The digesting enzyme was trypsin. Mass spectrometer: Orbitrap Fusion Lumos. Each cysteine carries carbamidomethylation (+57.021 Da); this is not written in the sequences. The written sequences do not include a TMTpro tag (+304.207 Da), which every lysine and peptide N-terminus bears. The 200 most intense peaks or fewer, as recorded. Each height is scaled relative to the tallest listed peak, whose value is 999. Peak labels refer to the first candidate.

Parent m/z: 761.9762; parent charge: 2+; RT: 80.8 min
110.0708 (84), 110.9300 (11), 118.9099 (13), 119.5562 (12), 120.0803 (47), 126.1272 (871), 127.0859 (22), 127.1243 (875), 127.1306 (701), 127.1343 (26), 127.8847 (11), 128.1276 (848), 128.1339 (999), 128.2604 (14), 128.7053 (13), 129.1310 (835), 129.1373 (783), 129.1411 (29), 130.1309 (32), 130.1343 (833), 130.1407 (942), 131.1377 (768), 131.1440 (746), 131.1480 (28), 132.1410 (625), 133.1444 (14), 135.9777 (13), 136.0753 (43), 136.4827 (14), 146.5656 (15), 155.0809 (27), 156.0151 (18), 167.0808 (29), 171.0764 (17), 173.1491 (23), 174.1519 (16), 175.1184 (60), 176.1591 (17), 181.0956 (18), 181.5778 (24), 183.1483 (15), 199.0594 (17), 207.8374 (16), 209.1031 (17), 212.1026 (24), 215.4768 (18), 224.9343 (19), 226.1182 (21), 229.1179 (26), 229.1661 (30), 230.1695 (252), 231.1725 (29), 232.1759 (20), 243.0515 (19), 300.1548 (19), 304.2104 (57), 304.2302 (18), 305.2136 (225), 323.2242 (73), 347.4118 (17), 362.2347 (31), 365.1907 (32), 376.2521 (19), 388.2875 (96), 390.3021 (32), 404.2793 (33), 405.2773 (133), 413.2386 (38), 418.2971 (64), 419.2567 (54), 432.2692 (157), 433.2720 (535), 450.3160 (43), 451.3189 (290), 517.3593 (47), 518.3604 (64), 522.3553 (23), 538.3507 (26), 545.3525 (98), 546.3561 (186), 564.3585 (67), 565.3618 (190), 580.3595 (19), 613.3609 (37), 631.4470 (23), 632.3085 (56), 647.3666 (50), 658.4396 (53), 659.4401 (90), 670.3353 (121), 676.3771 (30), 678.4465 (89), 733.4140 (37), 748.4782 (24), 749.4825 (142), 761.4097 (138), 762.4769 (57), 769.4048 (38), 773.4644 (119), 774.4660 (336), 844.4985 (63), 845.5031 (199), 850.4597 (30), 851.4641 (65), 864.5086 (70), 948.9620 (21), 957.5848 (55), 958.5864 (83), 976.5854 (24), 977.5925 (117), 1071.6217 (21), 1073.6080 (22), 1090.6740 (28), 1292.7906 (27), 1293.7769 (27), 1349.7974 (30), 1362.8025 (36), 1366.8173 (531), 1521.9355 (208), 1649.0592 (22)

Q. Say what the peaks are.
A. 451.3189 -> y1 +K | 565.3618 -> y2 +N | 678.4465 -> y3 +I | 749.4825 -> y4 +A | 864.5086 -> y5 +D | 977.5925 -> y6 +I | 1090.6740 -> y7 +I | 433.2720 -> b1 +Q | 546.3561 -> b2 +I | 659.4401 -> b3 +I | 774.4660 -> b4 +D | 845.5031 -> b5 +A | 958.5864 -> b6 +I | 405.2773 -> a1 | 518.3604 -> a2 | 631.4470 -> a3 | 300.1548 -> int. IDA | 413.2386 -> int. IIDA | 305.2136 -> whole tag | 126.1272 -> reporter ion | 127.1243 -> reporter ion | 127.1306 -> reporter ion | 127.1343 -> reporter ion | 128.1276 -> reporter ion | 128.1339 -> reporter ion | 129.1310 -> reporter ion | 129.1373 -> reporter ion | 129.1411 -> reporter ion | 130.1309 -> reporter ion | 130.1343 -> reporter ion | 130.1407 -> reporter ion | 131.1377 -> reporter ion | 131.1440 -> reporter ion | 131.1480 -> reporter ion | 132.1410 -> reporter ion | 133.1444 -> reporter ion

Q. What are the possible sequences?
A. QIIDAINK (0.99)

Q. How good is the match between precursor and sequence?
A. Compared with the calculated m/z (761.9761), the error amounts to +0.2 ppm.

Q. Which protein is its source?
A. Collagen alpha-3(VI) chain (Col6a3, E9PWQ3), residues 1698 to 1705.